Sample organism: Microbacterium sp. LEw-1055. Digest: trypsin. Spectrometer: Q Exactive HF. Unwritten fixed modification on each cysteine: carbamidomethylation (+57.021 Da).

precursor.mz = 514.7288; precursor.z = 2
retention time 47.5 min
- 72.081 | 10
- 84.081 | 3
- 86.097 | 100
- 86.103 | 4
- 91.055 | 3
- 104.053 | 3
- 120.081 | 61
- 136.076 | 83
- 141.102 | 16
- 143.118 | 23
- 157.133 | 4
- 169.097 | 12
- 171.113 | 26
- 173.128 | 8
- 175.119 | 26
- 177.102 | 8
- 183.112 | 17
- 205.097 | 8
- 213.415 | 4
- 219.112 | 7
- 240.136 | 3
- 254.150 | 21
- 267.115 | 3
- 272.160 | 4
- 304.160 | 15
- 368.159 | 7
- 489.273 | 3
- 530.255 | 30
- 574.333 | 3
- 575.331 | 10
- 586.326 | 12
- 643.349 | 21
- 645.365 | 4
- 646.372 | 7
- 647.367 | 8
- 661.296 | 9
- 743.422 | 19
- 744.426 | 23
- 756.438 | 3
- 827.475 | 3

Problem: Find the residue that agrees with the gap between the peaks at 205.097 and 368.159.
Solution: A gap of 163.062 fits tyrosine (Y), residue mass 163.063.

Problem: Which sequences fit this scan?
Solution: FGYMPEER (99%)

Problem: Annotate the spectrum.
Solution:
  136.08 Imm-Y
  120.08 Imm-F
  530.26 y4
  175.12 y1
  304.16 y2
  661.30 y5
  205.10 b2
  177.10 a2
  368.16 b3
  104.05 Imm-M
Likely co-fragmented peptide: LSALGPGGLSR/2 at m/z 514.30, with b3 272.16, y5 489.27, y6 586.33, y7 643.35, y8 756.44, y9 827.48